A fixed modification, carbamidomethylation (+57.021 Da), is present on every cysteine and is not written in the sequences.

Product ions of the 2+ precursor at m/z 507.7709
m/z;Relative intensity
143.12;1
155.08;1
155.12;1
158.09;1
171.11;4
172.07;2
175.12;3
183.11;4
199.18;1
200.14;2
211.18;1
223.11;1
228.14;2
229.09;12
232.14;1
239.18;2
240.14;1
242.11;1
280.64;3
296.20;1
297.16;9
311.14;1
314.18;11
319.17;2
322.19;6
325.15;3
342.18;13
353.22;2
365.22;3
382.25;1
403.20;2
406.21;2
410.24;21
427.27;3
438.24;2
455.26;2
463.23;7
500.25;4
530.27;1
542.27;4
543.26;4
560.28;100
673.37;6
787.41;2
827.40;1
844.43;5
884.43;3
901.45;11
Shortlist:
1) IGGNLPGSSGR 99%
Chemical formula: C41H71N15O15
Calculated monoisotopic mass: 1013.5254 Da
Precursor error: +1.8 ppm
Protein: Protein-arginine deiminase type-3 (PADI3, Q9ULW8)
Position in protein: 430-440
Measured neutral mass: 1013.527 Da
Order not shown by the fragments: none
Interpreted peaks: 143.12 = a2, 155.08 = int. PG, 158.09 = y1-17, 171.11 = b2, 172.07 = int. GN, 175.12 = y1, 200.14 = a3, 228.14 = b3, 229.09 = int. GGN, 232.14 = y2, 242.11 = int. PGS, 280.64 = y6^2, 314.18 = a4, 319.17 = y3, 325.15 = b4-17, 342.18 = b4, 406.21 = y4, 427.27 = a5, 438.24 = b5-17, 455.26 = b5, 463.23 = y5, 542.27 = y6-18, 543.26 = y6-17, 560.28 = y6, 673.37 = y7, 787.41 = y8, 827.40 = y9-17, 844.43 = y9, 884.43 = y10-17, 901.45 = y10

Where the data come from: Organism: Homo sapiens. The fragments were produced by HCD.